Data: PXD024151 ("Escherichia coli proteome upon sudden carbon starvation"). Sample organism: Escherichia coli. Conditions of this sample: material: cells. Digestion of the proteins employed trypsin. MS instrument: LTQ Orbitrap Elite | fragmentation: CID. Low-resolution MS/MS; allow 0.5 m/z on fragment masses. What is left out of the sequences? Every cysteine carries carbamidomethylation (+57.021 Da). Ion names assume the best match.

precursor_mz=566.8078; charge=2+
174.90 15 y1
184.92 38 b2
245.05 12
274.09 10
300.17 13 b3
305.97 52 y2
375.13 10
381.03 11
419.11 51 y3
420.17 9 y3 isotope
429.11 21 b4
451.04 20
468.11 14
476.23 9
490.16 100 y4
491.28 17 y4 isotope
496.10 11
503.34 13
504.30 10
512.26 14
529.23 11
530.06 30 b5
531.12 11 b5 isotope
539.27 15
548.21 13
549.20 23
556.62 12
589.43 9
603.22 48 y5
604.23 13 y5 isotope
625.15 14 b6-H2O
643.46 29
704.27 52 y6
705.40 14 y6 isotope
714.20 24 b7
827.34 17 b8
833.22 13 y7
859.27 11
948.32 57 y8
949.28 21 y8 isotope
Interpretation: IADETLALMR
Assignment confidence: near certain
Calculated monoisotopic mass: 1131.5958 Da
Cleavages seen: 8 of 9
Protein: Multifunctional CCA protein (cca, P06961)
Protein's organism: Escherichia coli
Measured neutral mass: 1131.601 Da
Residues the ladder does not order: I1-A2